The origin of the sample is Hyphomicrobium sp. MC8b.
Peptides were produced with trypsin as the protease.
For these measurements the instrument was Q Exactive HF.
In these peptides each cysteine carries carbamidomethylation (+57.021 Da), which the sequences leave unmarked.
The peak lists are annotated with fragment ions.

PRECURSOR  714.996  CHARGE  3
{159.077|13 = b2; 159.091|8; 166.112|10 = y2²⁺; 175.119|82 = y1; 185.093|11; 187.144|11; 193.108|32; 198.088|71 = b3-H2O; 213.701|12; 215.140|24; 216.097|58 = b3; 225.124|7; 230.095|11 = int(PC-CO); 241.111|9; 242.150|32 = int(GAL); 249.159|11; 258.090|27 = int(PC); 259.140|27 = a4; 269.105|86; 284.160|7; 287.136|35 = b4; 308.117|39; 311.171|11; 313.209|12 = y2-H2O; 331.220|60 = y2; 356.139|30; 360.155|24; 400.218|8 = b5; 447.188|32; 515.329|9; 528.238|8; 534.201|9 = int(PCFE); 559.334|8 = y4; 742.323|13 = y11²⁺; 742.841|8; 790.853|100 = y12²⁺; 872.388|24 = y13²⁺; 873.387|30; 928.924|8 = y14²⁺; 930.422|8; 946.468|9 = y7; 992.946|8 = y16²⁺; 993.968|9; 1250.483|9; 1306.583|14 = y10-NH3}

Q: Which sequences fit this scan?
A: ASGALYPCFETEEELDRR (0.99)

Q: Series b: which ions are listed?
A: b2, b3, b4 and b5.